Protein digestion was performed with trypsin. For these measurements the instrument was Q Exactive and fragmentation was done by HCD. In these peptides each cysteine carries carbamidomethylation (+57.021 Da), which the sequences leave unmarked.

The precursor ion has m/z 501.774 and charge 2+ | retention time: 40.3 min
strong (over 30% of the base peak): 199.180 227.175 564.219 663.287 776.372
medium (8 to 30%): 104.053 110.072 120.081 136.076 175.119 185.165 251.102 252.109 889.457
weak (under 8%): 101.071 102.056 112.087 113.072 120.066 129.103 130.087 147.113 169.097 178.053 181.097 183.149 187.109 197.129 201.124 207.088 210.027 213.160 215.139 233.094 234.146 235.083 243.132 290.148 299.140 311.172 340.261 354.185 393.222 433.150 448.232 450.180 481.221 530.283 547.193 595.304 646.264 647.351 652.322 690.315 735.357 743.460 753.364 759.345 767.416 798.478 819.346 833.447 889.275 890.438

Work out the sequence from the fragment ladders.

The precursor at m/z 501.774, charge 2+, has a neutral mass of 1001.533 Da.

Start at 19.018 (water plus a proton) and follow the y series from the C-terminus:
y1 175.119: +156.101 = R
y2 290.148: +115.029 = D
y3 450.180: +160.032 = C(+57.02)
y4 564.219: +114.039 = N
y5 663.287: +99.068 = V
y6 776.372: +113.085 = L/I
y7 889.457: +113.085 = L/I
Last y ion to MH+: 113.08 = L/I

b ladder, read from the N-terminal end, beginning with a proton (1.007):
b2 227.175: +226.168 = tentatively L/I + L/I
b3 340.261: +113.086 = L/I

Sequence matched: ILLVNCDR (theoretical mass 1001.533 Da). Telling L from I takes more than these masses.

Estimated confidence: 99%
Interpreted peaks: 112.087 (R-NH3 immonium) | 175.119 (y(1)) | 185.165 (internal-LV-CO) | 199.180 (a(2)) | 213.160 (internal-LV) | 227.175 (b(2)) | 290.148 (y(2)) | 340.261 (b(3)) | 433.150 (y(3)-NH3) | 450.180 (y(3)) | 547.193 (y(4)-NH3) | 564.219 (y(4)) | 646.264 (y(5)-NH3) | 663.287 (y(5)) | 759.345 (y(6)-NH3) | 776.372 (y(6)) | 889.457 (y(7))